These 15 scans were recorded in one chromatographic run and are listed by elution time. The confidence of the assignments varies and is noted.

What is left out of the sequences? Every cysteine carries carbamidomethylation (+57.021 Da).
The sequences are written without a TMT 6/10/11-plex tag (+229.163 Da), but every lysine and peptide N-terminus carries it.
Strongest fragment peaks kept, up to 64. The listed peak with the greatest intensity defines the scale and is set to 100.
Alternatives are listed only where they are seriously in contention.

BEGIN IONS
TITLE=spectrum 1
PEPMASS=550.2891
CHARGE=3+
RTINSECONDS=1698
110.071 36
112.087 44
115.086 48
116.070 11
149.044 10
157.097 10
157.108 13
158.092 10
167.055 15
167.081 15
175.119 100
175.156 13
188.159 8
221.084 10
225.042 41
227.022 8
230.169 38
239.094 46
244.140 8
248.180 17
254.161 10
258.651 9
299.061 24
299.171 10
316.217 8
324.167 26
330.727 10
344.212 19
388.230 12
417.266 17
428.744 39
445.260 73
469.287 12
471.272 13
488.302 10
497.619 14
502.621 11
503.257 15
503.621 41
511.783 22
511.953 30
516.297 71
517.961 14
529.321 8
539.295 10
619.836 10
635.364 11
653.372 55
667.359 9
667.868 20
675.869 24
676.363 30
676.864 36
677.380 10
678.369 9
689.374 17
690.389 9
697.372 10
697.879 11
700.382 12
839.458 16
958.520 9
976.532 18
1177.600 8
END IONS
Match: NTAPSRPS[Phospho]PTRR
Estimated confidence: 95%
Also possible: NTAPSRPSPT[Phospho]RR (5%)
Localization is not certain.
Molecular formula: C62[13C]4H115N23[15N]O23P; Calculated monoisotopic mass: 1647.8409 Da; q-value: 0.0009
Fragment ions for the leading candidate:
112.087  imm(R-NH3)
157.108  y_1-H2O
158.092  y_1-NH3
175.119  y_1
230.169  tag ion
316.217  a_1
344.212  b_1
417.266  a_2
428.744  b_6²⁺
445.260  b_2
488.302  a_3
511.783  b_8-H3PO4²⁺
516.297  b_3
529.321  y_4
700.382  b_5
839.458  b_6-NH3

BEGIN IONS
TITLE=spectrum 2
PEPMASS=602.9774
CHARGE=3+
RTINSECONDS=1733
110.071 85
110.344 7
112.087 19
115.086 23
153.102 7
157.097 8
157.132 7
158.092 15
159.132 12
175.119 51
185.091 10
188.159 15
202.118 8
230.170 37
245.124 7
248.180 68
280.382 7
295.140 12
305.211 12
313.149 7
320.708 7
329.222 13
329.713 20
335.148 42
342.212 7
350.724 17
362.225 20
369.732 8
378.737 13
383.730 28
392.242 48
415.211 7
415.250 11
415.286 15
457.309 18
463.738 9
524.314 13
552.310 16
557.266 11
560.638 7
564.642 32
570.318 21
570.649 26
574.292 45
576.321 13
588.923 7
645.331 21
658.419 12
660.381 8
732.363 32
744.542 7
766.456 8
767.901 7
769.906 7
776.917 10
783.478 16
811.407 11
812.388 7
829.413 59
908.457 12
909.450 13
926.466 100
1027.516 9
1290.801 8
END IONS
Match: ARSRT[Phospho]PPSAPSQSR
Estimated confidence: 99%
Molecular formula: C68[13C]4H125N25[15N]O26P; Calculated monoisotopic mass: 1805.9100 Da
Fragment ions:
112.087  imm(R-NH3)
157.097  internal PS-CO
158.092  y_1-NH3
175.119  y_1
185.091  internal PS
230.170  tag ion
245.124  y_2-NH3
295.140  internal PSQ-H2O
313.149  internal PSQ
342.212  b_4-NH3²⁺
350.724  b_4²⁺
392.242  b_5-H3PO4²⁺
415.211  y_8²⁺
457.309  b_2
463.738  y_9²⁺
557.266  y_5-NH3
570.318  p-H3PO4³⁺
570.649  p-H3PO4³⁺+i
574.292  y_5
645.331  y_6
732.363  y_7
783.478  b_5-H3PO4
811.407  y_8-H2O
812.388  y_8-NH3
829.413  y_8
908.457  y_9-H2O
909.450  y_9-NH3
926.466  y_9

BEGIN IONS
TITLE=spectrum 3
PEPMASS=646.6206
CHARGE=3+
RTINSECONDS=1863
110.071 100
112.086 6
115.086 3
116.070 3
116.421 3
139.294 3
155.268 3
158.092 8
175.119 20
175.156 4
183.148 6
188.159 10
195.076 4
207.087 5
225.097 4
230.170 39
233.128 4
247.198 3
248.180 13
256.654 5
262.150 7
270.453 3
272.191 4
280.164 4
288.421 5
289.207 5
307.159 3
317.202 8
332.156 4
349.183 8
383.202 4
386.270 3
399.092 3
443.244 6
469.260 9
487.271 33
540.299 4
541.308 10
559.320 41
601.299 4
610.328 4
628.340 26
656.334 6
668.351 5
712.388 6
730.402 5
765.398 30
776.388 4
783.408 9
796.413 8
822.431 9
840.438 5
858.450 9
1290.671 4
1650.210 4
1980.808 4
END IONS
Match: STS[Phospho]PAGQHHS[Phospho]PISSR
Estimated confidence: 75%
Also possible: ST[Phospho]SPAGQHHS[Phospho]PISSR (25%)
Localization is not certain.
Fragment ions for the leading candidate:
110.071  imm(H)
112.086  imm(R-NH3)
158.092  y_1-NH3
175.119  y_1
230.170  tag ion
262.150  y_2
280.164  y_5²⁺
289.207  a_1
317.202  b_1
332.156  y_3-NH3
349.183  y_3
383.202  y_7-H3PO4²⁺
487.271  b_3-H3PO4
541.308  y_5-H2O
559.320  y_5
628.340  y_6-H3PO4
712.388  b_6-H3PO4
765.398  y_7-H3PO4
840.438  b_7-H3PO4

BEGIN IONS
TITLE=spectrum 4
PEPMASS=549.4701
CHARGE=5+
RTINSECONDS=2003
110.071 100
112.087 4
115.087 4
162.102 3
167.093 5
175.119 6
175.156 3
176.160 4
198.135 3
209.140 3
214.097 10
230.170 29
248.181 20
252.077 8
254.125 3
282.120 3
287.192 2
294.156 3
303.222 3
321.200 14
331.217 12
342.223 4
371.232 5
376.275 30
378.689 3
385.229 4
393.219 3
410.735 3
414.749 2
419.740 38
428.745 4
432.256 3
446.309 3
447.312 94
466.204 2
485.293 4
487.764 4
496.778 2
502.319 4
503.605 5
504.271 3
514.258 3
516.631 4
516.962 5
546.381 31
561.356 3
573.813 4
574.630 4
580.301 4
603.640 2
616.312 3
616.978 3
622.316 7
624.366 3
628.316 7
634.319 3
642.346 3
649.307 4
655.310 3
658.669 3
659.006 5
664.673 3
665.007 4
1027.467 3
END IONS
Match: TPGRQS[Phospho]PGPGHRS[Phospho]PDSGHVAK
Estimated confidence: 85%
Also possible: TPGRQS[Phospho]PGPGHRSPDS[Phospho]GHVAK (15%)
Localization is not certain.
Molecular formula: C104[13C]8H183N35[15N]2O39P2; Calculated monoisotopic mass: 2742.3158 Da; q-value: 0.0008
Fragment ions for the leading candidate:
110.071  imm(H)
112.087  imm(R-NH3)
230.170  tag ion
282.120  internal SGH
294.156  internal GHV
303.222  a_1
321.200  b_4²⁺
331.217  b_1
342.223  y_4²⁺
376.275  y_1
385.229  b_5²⁺
419.740  b_6-H3PO4²⁺
447.312  y_2
485.293  b_3
496.778  b_8-H3PO4²⁺
546.381  y_3
573.813  b_10-H3PO4²⁺
624.366  b_4-NH3
642.346  b_11-H3PO4²⁺

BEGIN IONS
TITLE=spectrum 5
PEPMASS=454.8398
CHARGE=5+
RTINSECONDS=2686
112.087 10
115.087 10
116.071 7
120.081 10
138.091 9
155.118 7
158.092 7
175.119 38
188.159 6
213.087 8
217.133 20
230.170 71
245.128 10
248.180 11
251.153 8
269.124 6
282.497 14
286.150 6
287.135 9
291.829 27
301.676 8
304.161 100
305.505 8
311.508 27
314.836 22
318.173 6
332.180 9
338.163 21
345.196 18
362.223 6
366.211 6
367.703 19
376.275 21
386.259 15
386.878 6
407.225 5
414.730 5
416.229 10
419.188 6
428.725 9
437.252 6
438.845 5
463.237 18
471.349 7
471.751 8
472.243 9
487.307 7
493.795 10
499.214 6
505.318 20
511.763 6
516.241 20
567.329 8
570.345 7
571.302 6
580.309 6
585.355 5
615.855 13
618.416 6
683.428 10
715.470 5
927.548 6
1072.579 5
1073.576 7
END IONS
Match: DRESRS[Phospho]PFLKPDER
Estimated confidence: 85%
Also possible: DRES[Phospho]RSPFLKPDER (10%)
Localization is not certain.
Molecular formula: C89[13C]8H159N26[15N]2O32P; Calculated monoisotopic mass: 2269.1622 Da; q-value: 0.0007
Fragment ions for the leading candidate:
112.087  imm(R-NH3)
120.081  imm(F)
158.092  y_1-NH3
175.119  y_1
230.170  tag ion
251.153  b_2²⁺
286.150  y_2-H2O
287.135  y_2-NH3
291.829  b_5³⁺
304.161  y_2
345.196  b_1
419.188  y_3
428.725  b_5-NH3²⁺
437.252  y_5²⁺
471.751  b_6-H3PO4²⁺
493.795  y_6²⁺
499.214  y_4-NH3
516.241  y_4
567.329  y_7²⁺
570.345  internal KPD
615.855  y_8²⁺
618.416  internal FLK
683.428  internal LKPD
715.470  internal PFLK
927.548  internal PFLKPD

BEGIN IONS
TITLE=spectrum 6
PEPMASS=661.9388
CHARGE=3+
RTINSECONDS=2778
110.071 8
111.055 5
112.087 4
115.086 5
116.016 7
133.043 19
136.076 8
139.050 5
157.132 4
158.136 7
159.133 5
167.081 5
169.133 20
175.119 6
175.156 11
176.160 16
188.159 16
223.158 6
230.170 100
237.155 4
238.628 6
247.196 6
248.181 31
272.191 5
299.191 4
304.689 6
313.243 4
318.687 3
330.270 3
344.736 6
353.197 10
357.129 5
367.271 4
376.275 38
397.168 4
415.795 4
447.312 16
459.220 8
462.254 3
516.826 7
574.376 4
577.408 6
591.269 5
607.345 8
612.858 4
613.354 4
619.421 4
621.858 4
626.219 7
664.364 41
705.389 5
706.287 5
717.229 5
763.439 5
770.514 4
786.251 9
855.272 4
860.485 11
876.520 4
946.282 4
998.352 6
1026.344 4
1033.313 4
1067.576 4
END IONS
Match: S[Phospho]CCSCCPVGCAK
Estimated confidence: 99%
Molecular formula: C68[13C]8H129N20[15N]2O27PS5; Calculated monoisotopic mass: 1982.7948 Da; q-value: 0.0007
Fragment ions:
133.043  imm(C(cam))
230.170  tag ion
376.275  y_1
397.168  b_1
447.312  y_2
459.220  b_2-H3PO4
607.345  y_3
664.364  y_4
706.287  b_4-H3PO4
717.229  b_3
763.439  y_5
786.251  b_4-H2O
860.485  y_6
946.282  b_5-H2O
1026.344  b_6-H3PO4

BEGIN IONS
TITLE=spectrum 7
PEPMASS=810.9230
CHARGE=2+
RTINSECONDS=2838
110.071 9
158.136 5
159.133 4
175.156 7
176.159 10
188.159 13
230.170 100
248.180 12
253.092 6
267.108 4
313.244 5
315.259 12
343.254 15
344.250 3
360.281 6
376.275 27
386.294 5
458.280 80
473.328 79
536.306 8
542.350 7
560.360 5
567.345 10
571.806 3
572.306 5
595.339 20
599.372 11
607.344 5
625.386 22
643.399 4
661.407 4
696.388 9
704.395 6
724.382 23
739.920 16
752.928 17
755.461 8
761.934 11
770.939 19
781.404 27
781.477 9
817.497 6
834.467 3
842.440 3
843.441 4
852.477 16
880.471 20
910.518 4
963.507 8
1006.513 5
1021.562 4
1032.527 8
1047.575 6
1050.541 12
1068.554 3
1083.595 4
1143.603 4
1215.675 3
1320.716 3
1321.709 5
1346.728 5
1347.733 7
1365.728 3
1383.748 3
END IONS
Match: LDHEGVT[Phospho]SPK
Estimated confidence: 60%
Also possible: LDHEGVTS[Phospho]PK (35%)
Localization is not certain.
Fragment ions for the leading candidate:
110.071  imm(H)
230.170  tag ion
253.092  internal DH
267.108  internal HE
315.259  a_1
343.254  b_1
376.275  y_1
458.280  b_2
473.328  y_2
542.350  y_3-H2O
560.360  y_3
567.345  a_3
595.339  b_3
643.399  y_4-H3PO4
696.388  a_4
724.382  b_4
761.934  p-H3PO4²⁺
781.404  b_5
852.477  a_6
880.471  b_6
963.507  b_7-H3PO4
1050.541  b_8-H3PO4

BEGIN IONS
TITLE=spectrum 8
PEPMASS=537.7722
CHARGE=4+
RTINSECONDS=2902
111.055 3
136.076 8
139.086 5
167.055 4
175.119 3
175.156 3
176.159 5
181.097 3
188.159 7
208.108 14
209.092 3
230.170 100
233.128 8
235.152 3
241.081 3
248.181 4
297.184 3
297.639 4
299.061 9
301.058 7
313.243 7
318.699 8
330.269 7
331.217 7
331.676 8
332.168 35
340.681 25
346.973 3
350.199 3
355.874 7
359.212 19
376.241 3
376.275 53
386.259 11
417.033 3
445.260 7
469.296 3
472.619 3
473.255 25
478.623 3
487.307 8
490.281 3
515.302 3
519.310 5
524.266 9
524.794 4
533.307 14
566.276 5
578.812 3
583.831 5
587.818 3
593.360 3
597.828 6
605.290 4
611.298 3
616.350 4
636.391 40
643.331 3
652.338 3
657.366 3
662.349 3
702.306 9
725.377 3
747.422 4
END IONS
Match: ENCS[Phospho]PKEEPYK
Estimated confidence: 98%
Molecular formula: C82[13C]12H150N18[15N]3O31PS; Calculated monoisotopic mass: 2147.0579 Da
Fragment ions:
136.076  imm(Y)
230.170  tag ion
318.699  y_3²⁺
331.217  a_1
359.212  b_1
376.275  y_1
445.260  a_2
473.255  b_2
578.812  b_6-H3PO4²⁺
605.290  a_3
616.350  internal KEE
636.391  y_3
643.331  b_7-H3PO4²⁺
702.306  b_4-H3PO4
747.422  y_4-H2O

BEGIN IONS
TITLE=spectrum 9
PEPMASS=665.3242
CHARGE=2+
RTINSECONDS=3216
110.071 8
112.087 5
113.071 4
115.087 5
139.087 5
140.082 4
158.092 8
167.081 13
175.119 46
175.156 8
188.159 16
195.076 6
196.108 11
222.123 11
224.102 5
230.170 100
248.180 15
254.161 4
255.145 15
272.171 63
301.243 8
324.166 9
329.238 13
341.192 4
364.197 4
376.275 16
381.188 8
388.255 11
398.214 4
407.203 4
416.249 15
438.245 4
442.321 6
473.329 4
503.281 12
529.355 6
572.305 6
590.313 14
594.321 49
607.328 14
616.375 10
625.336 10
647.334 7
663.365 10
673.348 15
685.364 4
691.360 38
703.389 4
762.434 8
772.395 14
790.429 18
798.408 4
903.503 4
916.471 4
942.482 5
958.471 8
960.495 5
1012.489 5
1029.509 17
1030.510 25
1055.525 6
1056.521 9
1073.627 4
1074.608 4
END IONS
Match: WSSTVTS[Phospho]PR
Estimated confidence: 98%
Molecular formula: C52[13C]4H90N14[15N]O20P; Calculated monoisotopic mass: 1328.6329 Da; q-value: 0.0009
Fragment ions:
112.087  imm(R-NH3)
158.092  y_1-NH3
175.119  y_1
230.170  tag ion
254.161  y_2-H2O
255.145  y_2-NH3
272.171  y_2
341.192  y_3-H3PO4
388.255  a_1
416.249  b_1
503.281  b_2
572.305  b_3-H2O
590.313  b_3
663.365  a_4
673.348  b_4-H2O
691.360  b_4
762.434  a_5
790.429  b_5
960.495  b_7-H3PO4

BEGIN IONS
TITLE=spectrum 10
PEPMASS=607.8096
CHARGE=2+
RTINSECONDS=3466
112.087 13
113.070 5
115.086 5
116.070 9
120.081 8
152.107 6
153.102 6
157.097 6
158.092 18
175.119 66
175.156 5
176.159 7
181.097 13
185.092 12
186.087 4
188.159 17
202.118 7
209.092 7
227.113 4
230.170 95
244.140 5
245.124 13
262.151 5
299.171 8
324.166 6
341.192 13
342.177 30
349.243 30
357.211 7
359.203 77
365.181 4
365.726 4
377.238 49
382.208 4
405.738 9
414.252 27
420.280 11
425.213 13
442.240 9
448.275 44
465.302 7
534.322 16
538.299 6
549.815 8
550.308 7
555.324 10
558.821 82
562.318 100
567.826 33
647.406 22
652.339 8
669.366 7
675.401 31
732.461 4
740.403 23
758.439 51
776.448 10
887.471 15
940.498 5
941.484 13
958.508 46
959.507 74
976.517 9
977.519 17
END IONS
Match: FANLT[Phospho]PSR
Estimated confidence: 99%
Molecular formula: C48[13C]4H85N13[15N]O17P; Calculated monoisotopic mass: 1213.6059 Da; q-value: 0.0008
Fragment ions:
112.087  imm(R-NH3)
120.081  imm(F)
157.097  internal PS-CO
158.092  y_1-NH3
175.119  y_1
185.092  internal PS
186.087  internal AN
230.170  tag ion
244.140  y_2-H2O
245.124  y_2-NH3
262.151  y_2
299.171  internal ANL
341.192  y_3-H2O
342.177  y_3-NH3
349.243  a_1
359.203  y_3
377.238  b_1
420.280  a_2
442.240  y_4-H3PO4
448.275  b_2
534.322  a_3
555.324  y_5-H3PO4
558.821  p-H3PO4²⁺
562.318  b_3
647.406  a_4
669.366  y_6-H3PO4
675.401  b_4
740.403  y_7-H3PO4
758.439  b_5-H3PO4

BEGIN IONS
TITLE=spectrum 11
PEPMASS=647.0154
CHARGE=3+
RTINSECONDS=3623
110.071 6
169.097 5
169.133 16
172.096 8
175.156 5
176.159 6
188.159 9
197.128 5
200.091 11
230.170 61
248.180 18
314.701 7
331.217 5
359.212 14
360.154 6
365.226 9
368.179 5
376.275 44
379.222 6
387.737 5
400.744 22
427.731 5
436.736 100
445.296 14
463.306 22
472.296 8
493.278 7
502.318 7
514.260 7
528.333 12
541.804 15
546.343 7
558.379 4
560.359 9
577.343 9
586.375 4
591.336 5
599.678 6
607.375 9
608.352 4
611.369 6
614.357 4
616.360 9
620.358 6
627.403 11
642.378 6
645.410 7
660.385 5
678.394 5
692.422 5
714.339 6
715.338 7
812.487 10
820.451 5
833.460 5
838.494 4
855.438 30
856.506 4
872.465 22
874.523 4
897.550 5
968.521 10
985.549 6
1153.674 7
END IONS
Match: EIREDLPVNT[Phospho]SK
Estimated confidence: 85%
Also possible: EIREDLPVNTS[Phospho]K (15%)
Localization is not certain.
Molecular formula: C75[13C]8H142N19[15N]2O29P; Calculated monoisotopic mass: 1938.0229 Da; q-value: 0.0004
Fragment ions for the leading candidate:
169.133  internal PV-CO
197.128  internal PV
230.170  tag ion
314.701  b_3²⁺
331.217  a_1
359.212  b_1
376.275  y_1
379.222  b_4²⁺
427.731  b_5-H2O²⁺
436.736  b_5²⁺
445.296  y_2-H2O
463.306  y_2
472.296  b_2
493.278  b_6²⁺
514.260  internal IRED
541.804  b_7²⁺
546.343  y_3-H3PO4
591.336  b_8²⁺
611.369  b_3-NH3
614.357  p-H3PO4³⁺
660.385  y_4-H3PO4
855.438  b_5-NH3
856.506  y_6-H3PO4
872.465  b_5
968.521  b_6-NH3
985.549  b_6

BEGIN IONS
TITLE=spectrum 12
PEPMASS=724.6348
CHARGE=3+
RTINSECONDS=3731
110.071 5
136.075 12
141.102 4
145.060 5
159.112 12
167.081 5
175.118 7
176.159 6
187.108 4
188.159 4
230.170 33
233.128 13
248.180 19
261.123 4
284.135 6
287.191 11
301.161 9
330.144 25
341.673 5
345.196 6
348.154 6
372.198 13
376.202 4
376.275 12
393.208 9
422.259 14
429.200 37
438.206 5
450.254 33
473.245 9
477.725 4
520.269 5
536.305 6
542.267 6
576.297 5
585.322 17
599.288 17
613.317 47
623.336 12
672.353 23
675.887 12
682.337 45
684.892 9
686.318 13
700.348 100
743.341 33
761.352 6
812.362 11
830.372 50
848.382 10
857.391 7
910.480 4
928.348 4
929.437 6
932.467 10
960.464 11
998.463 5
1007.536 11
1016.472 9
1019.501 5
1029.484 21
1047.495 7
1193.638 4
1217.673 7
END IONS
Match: GYYSPYSVS[Phospho]GSGSTAGS[Phospho]R
Estimated confidence: 70%
Also possible: GYYSPYS[Phospho]VSGSGSTAGS[Phospho]R (15%); GYYSPYSVSGSGS[Phospho]TAGS[Phospho]R (5%)
Localization is not certain.
Fragment ions for the leading candidate:
136.075  imm(Y)
145.060  internal GS
159.112  internal SV-CO
175.118  y_1
187.108  internal SV
230.170  tag ion
233.128  internal PY-CO
261.123  internal PY
287.191  b_1
301.161  y_3-H3PO4
330.144  internal YSP-H2O
348.154  internal YSP
372.198  y_4-H3PO4
422.259  a_2
450.254  b_2
473.245  y_5-H3PO4
585.322  a_3
613.317  b_3
672.353  a_4
682.337  b_4-H2O
700.348  b_4
761.352  y_9-H3PO4
928.348  y_10-H3PO4
932.467  a_6
960.464  b_6
1019.501  a_7
1029.484  b_7-H2O
1047.495  b_7

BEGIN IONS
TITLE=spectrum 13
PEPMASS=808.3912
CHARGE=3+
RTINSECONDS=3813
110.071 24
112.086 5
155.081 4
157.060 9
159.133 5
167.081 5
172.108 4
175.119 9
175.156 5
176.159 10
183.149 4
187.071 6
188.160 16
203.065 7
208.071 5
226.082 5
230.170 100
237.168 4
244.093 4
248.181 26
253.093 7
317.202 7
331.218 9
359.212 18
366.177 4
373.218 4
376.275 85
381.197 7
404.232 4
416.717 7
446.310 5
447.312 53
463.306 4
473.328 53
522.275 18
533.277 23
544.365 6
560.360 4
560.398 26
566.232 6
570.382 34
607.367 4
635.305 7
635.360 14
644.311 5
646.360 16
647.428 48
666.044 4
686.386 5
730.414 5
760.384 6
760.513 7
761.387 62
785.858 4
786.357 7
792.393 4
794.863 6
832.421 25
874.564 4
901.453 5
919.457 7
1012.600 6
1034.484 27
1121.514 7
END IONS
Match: SSELDASDSSS[Phospho]SSNLSLAK
Estimated confidence: 25%
Also possible: SSELDASDSS[Phospho]SSSNLSLAK (25%); SSELDASDSSSS[Phospho]SNLSLAK (25%); SSELDASDSSSSS[Phospho]NLSLAK (20%)
Localization is not certain.
Fragment ions for the leading candidate:
187.071  internal DA
203.065  internal SD
230.170  tag ion
317.202  b_1
376.275  y_1
404.232  b_2
447.312  y_2
533.277  b_3
560.398  y_3
646.360  b_4
647.428  y_4
760.513  y_5
761.387  b_5
832.421  b_6
874.564  y_6
901.453  b_7-H2O
919.457  b_7
1034.484  b_8
1121.514  b_9

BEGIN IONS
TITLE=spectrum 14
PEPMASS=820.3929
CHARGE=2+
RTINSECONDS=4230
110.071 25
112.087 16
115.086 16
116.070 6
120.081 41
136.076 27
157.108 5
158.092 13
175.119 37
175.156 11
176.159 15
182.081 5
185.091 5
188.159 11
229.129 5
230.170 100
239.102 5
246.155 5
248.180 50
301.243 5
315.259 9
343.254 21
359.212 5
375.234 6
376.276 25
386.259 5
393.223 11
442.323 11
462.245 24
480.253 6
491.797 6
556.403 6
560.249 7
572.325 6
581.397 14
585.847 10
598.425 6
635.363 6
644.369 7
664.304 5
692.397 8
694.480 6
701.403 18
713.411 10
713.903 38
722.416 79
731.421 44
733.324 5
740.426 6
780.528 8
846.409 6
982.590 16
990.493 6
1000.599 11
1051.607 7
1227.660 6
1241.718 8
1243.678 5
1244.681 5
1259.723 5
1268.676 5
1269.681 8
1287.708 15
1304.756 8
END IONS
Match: LVRLS[Phospho]SDS[Phospho]FAR
Estimated confidence: 95%
Molecular formula: C62[13C]4H113N18[15N]O25P2; Calculated monoisotopic mass: 1638.7735 Da
Fragment ions:
112.087  imm(R-NH3)
120.081  imm(F)
157.108  y_1-H2O
158.092  y_1-NH3
175.119  y_1
229.129  y_2-NH3
230.170  tag ion
246.155  y_2
315.259  a_1
343.254  b_1
393.223  y_3
442.323  b_2
462.245  y_4-H3PO4
491.797  b_7-H3PO4²⁺
581.397  b_3-NH3
598.425  b_3
664.304  y_6-H3PO4
694.480  b_4-NH3
780.528  b_5-H3PO4
982.590  b_7-H3PO4

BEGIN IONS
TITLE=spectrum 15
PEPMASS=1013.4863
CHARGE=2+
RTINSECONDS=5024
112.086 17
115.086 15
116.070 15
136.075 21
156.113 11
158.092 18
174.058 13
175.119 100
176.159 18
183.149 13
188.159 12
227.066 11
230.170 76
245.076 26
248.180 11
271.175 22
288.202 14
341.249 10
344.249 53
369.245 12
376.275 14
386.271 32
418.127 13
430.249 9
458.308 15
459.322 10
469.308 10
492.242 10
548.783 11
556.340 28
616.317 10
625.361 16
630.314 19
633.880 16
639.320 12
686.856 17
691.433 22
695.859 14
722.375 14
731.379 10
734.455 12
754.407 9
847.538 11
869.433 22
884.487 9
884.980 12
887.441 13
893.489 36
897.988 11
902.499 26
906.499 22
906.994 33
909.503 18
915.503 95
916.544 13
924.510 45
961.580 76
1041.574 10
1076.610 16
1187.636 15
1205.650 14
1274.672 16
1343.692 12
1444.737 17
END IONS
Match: RTS[Phospho]S[Phospho]EDNLYLAVLR
Estimated confidence: 70%
Also possible: RT[Phospho]SS[Phospho]EDNLYLAVLR (30%)
Localization is not certain.
Fragment ions for the leading candidate:
112.086  imm(R-NH3)
136.075  imm(Y)
158.092  y_1-NH3
175.119  y_1
230.170  tag ion
271.175  y_2-NH3
288.202  y_2
386.271  b_1
458.308  y_4
459.322  a_2
469.308  b_2-H2O
556.340  b_3-H3PO4
734.455  y_6
847.538  y_7
961.580  y_8
1076.610  y_9
1187.636  y_10-H2O
1205.650  y_10
1274.672  y_11-H3PO4

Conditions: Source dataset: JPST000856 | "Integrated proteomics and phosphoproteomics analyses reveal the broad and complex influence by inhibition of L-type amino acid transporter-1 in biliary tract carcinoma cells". Sample: Homo sapiens. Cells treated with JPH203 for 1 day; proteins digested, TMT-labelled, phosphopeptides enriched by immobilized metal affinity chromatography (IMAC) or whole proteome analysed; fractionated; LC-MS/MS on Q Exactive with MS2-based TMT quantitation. Recorded for this sample: strain: KKU-213; material: biliary tract cancer cells; extract: IMAC phosphopeptide enrichment. Proteolytic enzyme: trypsin. Data acquired on Q Exactive.